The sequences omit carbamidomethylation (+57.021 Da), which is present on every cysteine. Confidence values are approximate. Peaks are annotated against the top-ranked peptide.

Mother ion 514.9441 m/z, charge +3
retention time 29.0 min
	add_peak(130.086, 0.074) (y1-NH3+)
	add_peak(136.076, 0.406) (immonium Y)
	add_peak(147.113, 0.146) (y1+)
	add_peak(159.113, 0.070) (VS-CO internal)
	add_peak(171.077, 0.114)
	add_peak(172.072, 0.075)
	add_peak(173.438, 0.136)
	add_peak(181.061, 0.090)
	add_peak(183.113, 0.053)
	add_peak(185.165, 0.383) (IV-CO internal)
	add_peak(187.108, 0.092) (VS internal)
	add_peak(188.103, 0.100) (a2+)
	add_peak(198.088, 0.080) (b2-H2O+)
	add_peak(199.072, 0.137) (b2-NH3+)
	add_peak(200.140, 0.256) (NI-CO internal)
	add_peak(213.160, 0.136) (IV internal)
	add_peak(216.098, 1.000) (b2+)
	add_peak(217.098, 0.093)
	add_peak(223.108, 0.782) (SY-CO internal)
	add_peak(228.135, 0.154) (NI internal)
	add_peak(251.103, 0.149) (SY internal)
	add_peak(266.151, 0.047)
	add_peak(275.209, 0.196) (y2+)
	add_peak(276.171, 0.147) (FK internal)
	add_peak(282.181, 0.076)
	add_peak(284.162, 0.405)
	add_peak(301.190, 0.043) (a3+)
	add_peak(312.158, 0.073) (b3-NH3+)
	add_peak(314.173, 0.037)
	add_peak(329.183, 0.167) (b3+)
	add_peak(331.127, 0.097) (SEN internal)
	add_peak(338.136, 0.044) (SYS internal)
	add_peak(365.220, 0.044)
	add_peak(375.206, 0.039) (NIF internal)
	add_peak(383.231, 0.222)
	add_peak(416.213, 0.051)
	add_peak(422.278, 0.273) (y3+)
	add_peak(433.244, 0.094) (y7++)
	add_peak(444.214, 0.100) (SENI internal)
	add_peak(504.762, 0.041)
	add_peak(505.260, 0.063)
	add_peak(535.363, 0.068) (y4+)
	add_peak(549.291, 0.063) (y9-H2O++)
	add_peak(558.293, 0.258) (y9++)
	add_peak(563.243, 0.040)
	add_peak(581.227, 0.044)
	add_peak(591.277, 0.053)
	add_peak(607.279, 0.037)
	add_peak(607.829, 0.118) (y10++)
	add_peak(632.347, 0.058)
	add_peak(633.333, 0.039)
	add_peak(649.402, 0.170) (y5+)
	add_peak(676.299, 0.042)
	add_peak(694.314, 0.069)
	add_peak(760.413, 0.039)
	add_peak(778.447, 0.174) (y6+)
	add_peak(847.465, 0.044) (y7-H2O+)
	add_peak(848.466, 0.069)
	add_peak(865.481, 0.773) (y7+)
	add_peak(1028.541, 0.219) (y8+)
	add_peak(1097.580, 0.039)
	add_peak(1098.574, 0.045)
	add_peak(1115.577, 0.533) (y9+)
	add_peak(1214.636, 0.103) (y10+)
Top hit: TNIVSYSENIFKK (prob. 99%)
Modified residues: none; Theoretical neutral mass: 1541.8090 Da; Matched intensity: 79%; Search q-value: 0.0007; Organism: Fusobacterium nucleatum; Precursor neutral mass: 1541.810 Da; Order not fixed by the main ion series: T1-N2

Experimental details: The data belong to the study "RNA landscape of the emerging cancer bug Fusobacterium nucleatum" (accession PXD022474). Sample species: Fusobacterium nucleatum subsp. nucleatum ATCC 23726. Conditions of this sample: strain: ATCC 23726. The proteins had been digested by trypsin. Tandem mass spectra were obtained on Orbitrap Fusion by means of HCD fragmentation.